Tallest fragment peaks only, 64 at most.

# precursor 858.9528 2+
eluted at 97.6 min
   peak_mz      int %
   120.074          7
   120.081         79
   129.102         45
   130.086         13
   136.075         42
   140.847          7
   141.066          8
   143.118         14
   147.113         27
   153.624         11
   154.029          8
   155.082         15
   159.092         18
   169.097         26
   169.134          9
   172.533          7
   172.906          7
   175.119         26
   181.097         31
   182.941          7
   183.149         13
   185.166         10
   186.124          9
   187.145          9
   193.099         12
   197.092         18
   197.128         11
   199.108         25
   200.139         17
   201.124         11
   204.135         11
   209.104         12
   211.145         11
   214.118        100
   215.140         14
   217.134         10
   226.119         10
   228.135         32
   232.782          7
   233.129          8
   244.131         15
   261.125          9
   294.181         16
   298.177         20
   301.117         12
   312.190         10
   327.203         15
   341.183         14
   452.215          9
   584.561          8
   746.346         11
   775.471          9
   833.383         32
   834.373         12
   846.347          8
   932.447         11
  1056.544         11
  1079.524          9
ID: VNIPTIFVSGGPMEAGK
Confidence: 0.99
Chemical formula: C77H125N19O23S; Calculated monoisotopic mass: 1715.8916 Da; Intensity explained: 44%; Observed mass: 1715.891 Da; Stretches of unproven order: V1-N2, P4-I6, G10-A15
Assigned peaks:
y1: 147.11
y2: 204.14
y8: 746.35
y9: 833.38
y10: 932.45
y11: 1079.52
b2: 214.12
b3: 327.20
y1-H2O: 129.10
y1-NH3: 130.09
b2-NH3: 197.09
a2: 186.12
int(VSG-H2O): 226.12
int(VSG): 244.13
int(IPT-H2O): 294.18
int(IPT): 312.19
imm F: 120.08

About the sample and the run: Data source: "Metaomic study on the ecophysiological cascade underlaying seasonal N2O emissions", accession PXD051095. Recorded for this sample: organism: wastewater treatment plant microbial community; extract: total protein, tryptic peptides. Protein cleavage by trypsin. The mass spectrometer used was Q Exactive Plus, with HCD as the fragmentation method.